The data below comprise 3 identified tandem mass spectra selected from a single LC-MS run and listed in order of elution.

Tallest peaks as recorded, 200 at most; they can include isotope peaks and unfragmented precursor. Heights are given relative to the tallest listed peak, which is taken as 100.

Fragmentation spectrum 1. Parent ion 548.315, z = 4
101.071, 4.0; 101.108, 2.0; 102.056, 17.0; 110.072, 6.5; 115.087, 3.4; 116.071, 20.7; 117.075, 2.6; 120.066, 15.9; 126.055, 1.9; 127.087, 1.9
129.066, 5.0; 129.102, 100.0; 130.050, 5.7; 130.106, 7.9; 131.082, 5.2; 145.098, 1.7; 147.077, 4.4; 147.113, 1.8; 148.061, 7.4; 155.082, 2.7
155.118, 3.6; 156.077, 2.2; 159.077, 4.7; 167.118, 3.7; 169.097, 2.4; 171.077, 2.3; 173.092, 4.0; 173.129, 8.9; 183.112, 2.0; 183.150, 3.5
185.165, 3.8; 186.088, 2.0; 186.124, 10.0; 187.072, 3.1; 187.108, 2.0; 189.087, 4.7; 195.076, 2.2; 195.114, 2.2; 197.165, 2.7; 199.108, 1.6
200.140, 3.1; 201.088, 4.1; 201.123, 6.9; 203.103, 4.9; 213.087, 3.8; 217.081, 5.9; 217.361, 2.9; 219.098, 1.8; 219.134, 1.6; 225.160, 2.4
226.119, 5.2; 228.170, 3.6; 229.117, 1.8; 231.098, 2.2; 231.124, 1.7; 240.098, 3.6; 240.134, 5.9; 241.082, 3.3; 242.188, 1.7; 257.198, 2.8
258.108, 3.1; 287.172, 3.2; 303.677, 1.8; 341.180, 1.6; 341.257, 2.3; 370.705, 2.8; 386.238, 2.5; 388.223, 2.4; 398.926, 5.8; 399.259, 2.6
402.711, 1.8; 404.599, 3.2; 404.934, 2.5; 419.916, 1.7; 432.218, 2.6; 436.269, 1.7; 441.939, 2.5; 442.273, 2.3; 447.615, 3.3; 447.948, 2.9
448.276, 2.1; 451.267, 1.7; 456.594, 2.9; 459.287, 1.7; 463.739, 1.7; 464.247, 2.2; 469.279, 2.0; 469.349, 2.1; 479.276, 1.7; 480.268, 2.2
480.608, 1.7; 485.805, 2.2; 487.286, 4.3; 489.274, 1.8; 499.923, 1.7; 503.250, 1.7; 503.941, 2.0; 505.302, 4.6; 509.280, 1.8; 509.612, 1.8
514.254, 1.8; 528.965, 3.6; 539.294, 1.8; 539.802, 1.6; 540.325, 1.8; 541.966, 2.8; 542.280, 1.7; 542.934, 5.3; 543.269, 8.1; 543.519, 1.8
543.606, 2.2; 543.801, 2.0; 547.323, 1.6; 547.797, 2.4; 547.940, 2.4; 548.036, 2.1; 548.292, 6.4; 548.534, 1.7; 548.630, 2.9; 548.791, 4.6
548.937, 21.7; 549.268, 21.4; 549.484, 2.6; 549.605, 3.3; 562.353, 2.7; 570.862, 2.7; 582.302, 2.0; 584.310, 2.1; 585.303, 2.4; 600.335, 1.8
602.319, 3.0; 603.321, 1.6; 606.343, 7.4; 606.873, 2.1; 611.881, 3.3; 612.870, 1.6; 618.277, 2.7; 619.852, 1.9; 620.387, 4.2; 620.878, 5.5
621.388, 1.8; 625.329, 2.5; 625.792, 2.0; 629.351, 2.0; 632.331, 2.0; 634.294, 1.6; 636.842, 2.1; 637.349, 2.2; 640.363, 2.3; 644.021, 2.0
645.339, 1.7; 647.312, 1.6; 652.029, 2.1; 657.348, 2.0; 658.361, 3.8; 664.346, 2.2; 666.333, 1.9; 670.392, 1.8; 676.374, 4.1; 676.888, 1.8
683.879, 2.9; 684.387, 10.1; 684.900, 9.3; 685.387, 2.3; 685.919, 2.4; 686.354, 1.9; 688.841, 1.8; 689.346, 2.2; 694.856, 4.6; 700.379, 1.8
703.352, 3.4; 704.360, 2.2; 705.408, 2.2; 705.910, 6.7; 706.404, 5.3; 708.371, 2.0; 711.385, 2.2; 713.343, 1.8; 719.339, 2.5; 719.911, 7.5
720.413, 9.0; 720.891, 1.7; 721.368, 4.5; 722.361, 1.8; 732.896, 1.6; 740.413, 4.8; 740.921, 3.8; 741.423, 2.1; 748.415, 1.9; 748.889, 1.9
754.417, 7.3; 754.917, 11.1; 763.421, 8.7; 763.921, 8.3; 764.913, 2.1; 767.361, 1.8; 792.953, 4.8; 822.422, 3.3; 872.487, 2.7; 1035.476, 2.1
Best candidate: KLVKKEGGKATVETDTGKTVT [probable]
Theoretical neutral mass: 2189.2267 Da | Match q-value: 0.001 | Residues whose order the peaks leave open: K1-L2, K5-E6, G7-T11, K18-T19
Fragment annotation: 101.108 = a1 | 102.056 = y1-H2O | 120.066 = y1 | 201.123 = y2-H2O | 219.134 = y2 | 225.160 = b2-NH3 | 242.188 = b2 | 303.677 = y6^2 | 341.257 = b3 | 402.711 = y8-H2O^2 | 448.276 = y4 | 469.349 = b4 | 487.286 = y5-H2O | 505.302 = y5 | 528.965 = b15^3 | 562.353 = b11-NH3^2 | 570.862 = b11^2 | 606.343 = y6 | 611.881 = b12-NH3^2 | 620.387 = b12^2 | 703.352 = y7-H2O | 704.360 = y7-H2O 13C | 721.368 = y7 | 732.896 = y15^2 | 792.953 = b15^2 | 822.422 = y8

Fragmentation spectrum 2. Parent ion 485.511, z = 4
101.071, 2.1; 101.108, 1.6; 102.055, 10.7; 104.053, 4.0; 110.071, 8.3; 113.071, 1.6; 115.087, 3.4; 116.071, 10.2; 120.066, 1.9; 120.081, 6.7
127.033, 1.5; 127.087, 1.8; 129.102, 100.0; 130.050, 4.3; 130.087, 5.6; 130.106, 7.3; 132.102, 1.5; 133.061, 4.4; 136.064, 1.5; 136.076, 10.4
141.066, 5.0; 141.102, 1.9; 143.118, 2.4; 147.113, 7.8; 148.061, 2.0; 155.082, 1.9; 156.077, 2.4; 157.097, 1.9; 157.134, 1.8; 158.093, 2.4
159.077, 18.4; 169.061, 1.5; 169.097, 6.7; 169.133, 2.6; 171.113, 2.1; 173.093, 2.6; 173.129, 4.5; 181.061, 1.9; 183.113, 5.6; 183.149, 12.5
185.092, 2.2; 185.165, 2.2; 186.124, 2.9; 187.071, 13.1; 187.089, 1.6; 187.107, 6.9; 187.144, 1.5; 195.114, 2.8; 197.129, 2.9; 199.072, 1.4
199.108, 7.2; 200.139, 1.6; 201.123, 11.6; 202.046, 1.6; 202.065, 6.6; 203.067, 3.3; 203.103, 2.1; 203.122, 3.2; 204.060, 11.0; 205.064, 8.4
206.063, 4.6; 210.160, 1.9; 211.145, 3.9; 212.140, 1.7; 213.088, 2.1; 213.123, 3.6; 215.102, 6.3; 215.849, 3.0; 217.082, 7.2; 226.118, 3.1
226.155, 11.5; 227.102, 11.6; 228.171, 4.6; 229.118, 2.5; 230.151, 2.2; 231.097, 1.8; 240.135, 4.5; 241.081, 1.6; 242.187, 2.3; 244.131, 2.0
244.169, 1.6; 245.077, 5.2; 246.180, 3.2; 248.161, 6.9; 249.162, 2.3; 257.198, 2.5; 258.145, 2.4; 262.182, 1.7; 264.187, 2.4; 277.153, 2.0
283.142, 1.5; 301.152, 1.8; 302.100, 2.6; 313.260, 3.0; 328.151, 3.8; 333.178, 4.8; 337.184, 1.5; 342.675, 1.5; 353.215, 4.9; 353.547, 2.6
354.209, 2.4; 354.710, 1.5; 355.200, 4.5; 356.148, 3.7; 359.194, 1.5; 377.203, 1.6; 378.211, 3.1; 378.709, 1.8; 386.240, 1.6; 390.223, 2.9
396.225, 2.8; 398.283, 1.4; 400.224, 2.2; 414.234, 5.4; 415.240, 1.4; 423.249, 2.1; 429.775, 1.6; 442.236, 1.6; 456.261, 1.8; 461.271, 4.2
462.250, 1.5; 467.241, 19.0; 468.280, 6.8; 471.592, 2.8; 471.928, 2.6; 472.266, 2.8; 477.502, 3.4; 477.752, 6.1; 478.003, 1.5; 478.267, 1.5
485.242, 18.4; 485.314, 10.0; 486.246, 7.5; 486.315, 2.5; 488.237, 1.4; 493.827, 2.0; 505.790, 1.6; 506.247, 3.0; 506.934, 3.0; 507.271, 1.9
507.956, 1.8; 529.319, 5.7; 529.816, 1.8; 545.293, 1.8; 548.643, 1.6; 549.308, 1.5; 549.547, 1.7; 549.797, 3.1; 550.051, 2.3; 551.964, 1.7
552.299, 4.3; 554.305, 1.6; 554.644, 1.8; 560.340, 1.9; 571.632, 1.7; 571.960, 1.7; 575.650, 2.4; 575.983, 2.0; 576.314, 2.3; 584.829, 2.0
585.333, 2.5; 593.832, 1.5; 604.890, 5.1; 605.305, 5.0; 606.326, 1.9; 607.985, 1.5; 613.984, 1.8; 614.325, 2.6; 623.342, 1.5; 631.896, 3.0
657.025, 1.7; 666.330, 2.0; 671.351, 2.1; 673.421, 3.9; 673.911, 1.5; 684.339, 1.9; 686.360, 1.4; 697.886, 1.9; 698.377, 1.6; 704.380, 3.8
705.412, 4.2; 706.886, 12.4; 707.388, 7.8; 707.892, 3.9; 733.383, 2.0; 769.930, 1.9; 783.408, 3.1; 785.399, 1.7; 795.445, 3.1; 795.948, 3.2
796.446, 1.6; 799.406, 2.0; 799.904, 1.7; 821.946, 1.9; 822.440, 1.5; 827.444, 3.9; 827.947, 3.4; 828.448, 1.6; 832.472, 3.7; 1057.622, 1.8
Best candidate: VDADEM(ox)YLKGKLVKKEG [probable]
Theoretical neutral mass: 1938.0132 Da | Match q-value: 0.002 | Residues whose order the peaks leave open: Y7-L8, G10-K11, K15-G17
Fragment annotation: 101.108 = immonium K | 102.055 = immonium E | 104.053 = immonium M | 136.076 = immonium Y | 187.071 = y2-H2O | 187.107 = a2 | 215.102 = b2 | 258.145 = a3 | 333.178 = y3 | 429.775 = y8^2 | 461.271 = y4 | 493.827 = y9^2 | 551.964 = y14^3 | 560.340 = y5 | 575.650 = y15^3 | 575.983 = y15^3 13C | 576.314 = y15^3 13C2 | 613.984 = y16^3 | 631.896 = y11^2 | 673.421 = y6 | 705.412 = y12^2 | 769.930 = y13^2 | 795.445 = y14-CH4SO^2 | 795.948 = y14-CH4SO^2 13C | 796.446 = y14-CH4SO^2 13C2 | 827.444 = y14^2 | 827.947 = y14^2 13C | 828.448 = y14^2 13C2

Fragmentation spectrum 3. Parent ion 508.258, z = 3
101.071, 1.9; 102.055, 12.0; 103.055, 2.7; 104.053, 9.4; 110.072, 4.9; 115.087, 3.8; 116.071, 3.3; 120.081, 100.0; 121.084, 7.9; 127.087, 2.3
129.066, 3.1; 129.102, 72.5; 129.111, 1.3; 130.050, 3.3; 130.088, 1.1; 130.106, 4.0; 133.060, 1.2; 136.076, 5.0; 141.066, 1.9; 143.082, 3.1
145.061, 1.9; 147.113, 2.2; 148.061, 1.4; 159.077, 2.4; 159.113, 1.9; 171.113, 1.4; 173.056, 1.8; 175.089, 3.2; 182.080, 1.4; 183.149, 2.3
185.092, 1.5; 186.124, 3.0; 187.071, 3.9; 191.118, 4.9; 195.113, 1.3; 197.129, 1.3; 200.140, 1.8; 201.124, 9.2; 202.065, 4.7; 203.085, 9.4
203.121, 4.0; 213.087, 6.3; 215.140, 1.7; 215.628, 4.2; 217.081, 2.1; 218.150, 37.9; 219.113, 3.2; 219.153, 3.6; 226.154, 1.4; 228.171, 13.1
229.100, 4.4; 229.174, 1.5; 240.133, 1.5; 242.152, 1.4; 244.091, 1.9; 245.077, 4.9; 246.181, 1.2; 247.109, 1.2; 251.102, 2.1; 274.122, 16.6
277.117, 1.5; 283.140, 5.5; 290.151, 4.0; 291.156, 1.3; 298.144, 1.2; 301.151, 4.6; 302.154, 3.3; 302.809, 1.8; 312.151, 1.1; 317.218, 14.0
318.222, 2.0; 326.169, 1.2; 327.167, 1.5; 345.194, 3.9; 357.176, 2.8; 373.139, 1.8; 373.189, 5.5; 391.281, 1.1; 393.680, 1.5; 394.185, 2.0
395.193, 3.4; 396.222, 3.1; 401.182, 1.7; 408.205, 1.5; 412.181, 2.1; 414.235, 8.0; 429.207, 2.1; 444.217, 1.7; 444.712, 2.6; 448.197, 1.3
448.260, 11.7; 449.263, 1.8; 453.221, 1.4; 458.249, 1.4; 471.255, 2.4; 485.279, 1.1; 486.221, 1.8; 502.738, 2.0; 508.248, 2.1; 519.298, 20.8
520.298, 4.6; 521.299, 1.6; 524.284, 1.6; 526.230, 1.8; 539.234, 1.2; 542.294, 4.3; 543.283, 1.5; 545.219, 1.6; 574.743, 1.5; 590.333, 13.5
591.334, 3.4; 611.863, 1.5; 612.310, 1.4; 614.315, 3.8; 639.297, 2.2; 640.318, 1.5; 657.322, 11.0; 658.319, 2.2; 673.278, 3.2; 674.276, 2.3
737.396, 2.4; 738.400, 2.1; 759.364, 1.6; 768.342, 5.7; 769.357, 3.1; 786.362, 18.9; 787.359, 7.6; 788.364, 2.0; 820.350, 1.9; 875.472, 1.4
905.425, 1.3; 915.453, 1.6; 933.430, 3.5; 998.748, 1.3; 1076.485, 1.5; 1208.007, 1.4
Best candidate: DGKIGADEFAAMVKA [secure]
Theoretical neutral mass: 1521.7497 Da | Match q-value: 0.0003 | Residues whose order the peaks leave open: D1-G2, K14-A15
Fragment annotation: 101.071 = internal GA-CO | 102.055 = immonium E | 104.053 = immonium M | 115.087 = internal AA-CO | 120.081 = immonium F | 121.084 = immonium F 13C | 129.066 = internal GA | 143.082 = internal AA | 145.061 = a2 | 159.077 = internal AD-CO | 159.113 = y3^2 | 171.113 = internal IG | 173.056 = b2 | 175.089 = internal AM-CO | 186.124 = internal GK | 187.071 = internal AD | 191.118 = internal FA-CO | 200.140 = y2-H2O | 201.124 = y2-NH3 | 203.085 = internal AM | 217.081 = internal DE-CO | 218.150 = y2 | 219.113 = internal FA | 219.153 = y2 13C | 228.171 = internal VK | 229.174 = internal VK 13C | 242.152 = internal IGA | 244.091 = internal GAD | 245.077 = internal DE | 274.122 = internal AAM | 277.117 = internal EF | 283.140 = b3-H2O | 290.151 = internal FAA | 291.156 = internal FAA 13C | 301.151 = b3 | 302.154 = internal AMV | 317.218 = y3 | 318.222 = y3 13C | 357.176 = internal IGAD | 373.189 = internal AAMV | 393.680 = b8^2 | 396.222 = b4-H2O | 414.235 = b4 | 448.260 = y4 | 449.263 = y4 13C | 471.255 = b5 | 502.738 = b10^2 | 519.298 = y5 | 520.298 = y5 13C | 521.299 = y5 13C2 | 524.284 = b6-H2O | 542.294 = b6 | 590.333 = y6 | 591.334 = y6 13C | 657.322 = b7 | 737.396 = y7 | 738.400 = y7 13C | 786.362 = b8 | 787.359 = b8 13C | 788.364 = b8 13C2 | 933.430 = b9

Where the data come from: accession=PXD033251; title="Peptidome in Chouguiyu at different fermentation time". Species of origin: Siniperca chuatsi. The study profiles the peptidome of Chouguiyu, a traditional fermented mandarin fish, after 0, 4 and 8 days of fermentation, with three samples per time point. It aims to identify ACE inhibitory peptides, their precursor proteins, and the microbes whose proteases may form them. The sample: material: fermented fish (Chouguiyu); treatment: spontaneous fermentation; time: 8 days fermentation; extract: peptide extract (0.01 M HCl, ethanol deproteinised). The workflow contained no protease digestion step. Fragmentation: HCD; instrument: Q Exactive HF.